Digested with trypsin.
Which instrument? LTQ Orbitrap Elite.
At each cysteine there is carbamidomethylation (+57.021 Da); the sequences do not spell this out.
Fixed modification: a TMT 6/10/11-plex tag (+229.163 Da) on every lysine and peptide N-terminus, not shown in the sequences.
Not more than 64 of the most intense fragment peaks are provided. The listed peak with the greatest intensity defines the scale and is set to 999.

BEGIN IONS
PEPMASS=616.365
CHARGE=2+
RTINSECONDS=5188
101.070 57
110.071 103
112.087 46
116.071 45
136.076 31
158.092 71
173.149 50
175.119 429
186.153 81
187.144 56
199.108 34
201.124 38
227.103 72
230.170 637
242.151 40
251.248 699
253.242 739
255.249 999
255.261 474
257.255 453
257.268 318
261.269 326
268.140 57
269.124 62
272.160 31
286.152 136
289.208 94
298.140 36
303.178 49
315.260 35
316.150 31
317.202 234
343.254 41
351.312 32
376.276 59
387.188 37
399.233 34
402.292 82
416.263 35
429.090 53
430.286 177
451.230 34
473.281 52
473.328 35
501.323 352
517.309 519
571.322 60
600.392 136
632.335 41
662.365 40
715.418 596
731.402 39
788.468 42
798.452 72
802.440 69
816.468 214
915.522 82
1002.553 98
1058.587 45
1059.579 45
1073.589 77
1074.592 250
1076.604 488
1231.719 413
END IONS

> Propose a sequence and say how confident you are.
{"SIAVDTLQR": "99%"}

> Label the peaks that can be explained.
101.07 is imm. Q | 112.09 is imm. R-NH3 | 158.09 is y1-NH3 | 175.12 is y1 | 230.17 is tag ion | 286.15 is y2-NH3 | 289.21 is a1 | 298.14 is int VDT-H2O | 303.18 is y2 | 316.15 is int VDT | 317.20 is b1 | 387.19 is int AVDT | 399.23 is y3-NH3 | 402.29 is a2 | 416.26 is y3 | 430.29 is b2 | 473.33 is a3 | 501.32 is b3 | 517.31 is y4 | 600.39 is b4 | 632.34 is y5 | 715.42 is b5 | 731.40 is y6 | 788.47 is a6 | 798.45 is b6-H2O | 802.44 is y7 | 816.47 is b6 | 915.52 is y8 | 1231.72 is prec